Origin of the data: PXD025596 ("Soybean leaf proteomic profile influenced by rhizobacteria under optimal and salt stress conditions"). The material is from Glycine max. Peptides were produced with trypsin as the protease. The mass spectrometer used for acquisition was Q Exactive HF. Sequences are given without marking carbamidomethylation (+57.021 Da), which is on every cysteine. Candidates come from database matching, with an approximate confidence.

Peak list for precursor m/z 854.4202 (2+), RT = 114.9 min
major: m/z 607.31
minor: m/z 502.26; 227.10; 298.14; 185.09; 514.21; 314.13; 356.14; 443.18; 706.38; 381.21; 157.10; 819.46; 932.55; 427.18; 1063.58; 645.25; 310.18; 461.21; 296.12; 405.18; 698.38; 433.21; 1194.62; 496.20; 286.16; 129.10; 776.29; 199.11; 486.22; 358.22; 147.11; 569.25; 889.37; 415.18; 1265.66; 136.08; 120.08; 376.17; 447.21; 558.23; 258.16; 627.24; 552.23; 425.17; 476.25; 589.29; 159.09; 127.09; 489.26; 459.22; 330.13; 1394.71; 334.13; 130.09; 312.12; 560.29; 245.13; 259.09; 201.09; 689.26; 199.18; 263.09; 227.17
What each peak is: 607.31 is y5, 227.10 is internal PE, 298.14 is internal PEA, 185.09 is b2, 514.21 is b5, 314.13 is b3, 356.14 is internal PEE, 443.18 is b4, 706.38 is y6, 381.21 is y3, 157.10 is a2, 819.46 is y7, 932.55 is y8, 427.18 is internal PEEA, 1063.58 is y9, 645.25 is b6, 310.18 is y2, 461.21 is internal PEAY, 296.12 is b3-H2O, 1194.62 is y10, 496.20 is b5-H2O, 129.10 is y1-H2O, 776.29 is b7, 199.11 is internal PE-CO, 486.22 is a5, 358.22 is internal MIL, 147.11 is y1, 889.37 is b8, 415.18 is a4, 1265.66 is y11, 136.08 is Y immonium, 376.17 is internal MMI, 447.21 is internal AMMI, 627.24 is b6-H2O, 425.17 is b4-H2O, 589.29 is y5-H2O, 489.26 is internal MMIL, 330.13 is internal EEA, 1394.71 is y12, 130.09 is y1-NH3, 312.12 is internal EEA-H2O, 245.13 is internal MI, 259.09 is internal EE, 201.09 is internal EA, 689.26 is internal PEEAMM, 199.18 is internal IL-CO, 263.09 is internal MM, 227.17 is internal IL
Peptide: SPEEAMMILVPEAYK
Est. probability: 99%
Alternatives: none found
Modifications: none | Molecular formula: C76H122N16O24S2 | Precursor error: -0.0 ppm | Explained intensity: 83% | Backbone bonds with an ion: 12 of 14 | Order not shown by the fragments: S1-P2, P11-E12